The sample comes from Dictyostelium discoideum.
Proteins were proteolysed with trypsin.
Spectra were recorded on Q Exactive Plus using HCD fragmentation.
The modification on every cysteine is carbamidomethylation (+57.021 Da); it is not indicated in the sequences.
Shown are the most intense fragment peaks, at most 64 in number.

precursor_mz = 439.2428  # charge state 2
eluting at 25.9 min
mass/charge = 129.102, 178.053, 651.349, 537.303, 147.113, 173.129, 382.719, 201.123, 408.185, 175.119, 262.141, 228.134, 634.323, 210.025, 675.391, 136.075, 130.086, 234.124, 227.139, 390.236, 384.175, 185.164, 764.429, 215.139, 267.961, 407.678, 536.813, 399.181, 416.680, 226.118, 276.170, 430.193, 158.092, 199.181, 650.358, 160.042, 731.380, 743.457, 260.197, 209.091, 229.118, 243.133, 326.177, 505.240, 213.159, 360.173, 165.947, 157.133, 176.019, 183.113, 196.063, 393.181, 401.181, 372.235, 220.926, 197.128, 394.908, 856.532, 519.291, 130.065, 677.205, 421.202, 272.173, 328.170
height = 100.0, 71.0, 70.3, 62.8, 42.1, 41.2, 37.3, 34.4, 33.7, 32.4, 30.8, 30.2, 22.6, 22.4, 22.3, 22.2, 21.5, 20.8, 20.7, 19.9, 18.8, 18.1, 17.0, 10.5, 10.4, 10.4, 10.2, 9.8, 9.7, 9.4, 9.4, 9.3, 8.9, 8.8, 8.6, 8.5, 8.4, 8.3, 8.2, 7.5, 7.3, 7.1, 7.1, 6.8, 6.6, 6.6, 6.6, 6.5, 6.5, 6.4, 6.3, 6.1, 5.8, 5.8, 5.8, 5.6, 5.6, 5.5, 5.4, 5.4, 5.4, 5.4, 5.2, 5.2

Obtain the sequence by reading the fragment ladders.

The 2+ precursor ion, m/z 439.2428, has neutral mass 876.471 Da.

The y-ion series, read from the C-terminus, with a start of 19.018 (water plus a proton):
y1 147.113: +128.095 = K
y2 262.141: +115.028 = D
y3 390.236: +128.095 = K
y4 537.303: +147.067 = F
y5 651.349: +114.046 = N
y6 764.429: +113.080 = L/I
Difference between MH+ and the last y ion: 113.05 = A with the terminal +42.01

b series, read from the N-terminus, beginning at a proton (1.007):
b? 227.139: +226.132 = a stretch that the mass alone does not identify
b? 731.380: +504.241 = a stretch that the mass alone does not identify
Gap from the last b ion to MH+ - H2O: 128.09 = K

matched_peptide = [Acetyl]-ALNFKDK; calculated_mass = 876.471 Da. The mass differences alone cannot distinguish L from I.

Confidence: secure
Labelled peaks:
y1 147.113
y2 262.141
y3 390.236
y4 537.303
y5 651.349
y5 2+ 326.177
y6 764.429
y6 2+ 382.719
b2 227.139
b6 731.380
y1-H2O 129.102
y1-NH3 130.086
y4-H2O 519.291
y5-NH3 634.323
int NFKD 505.240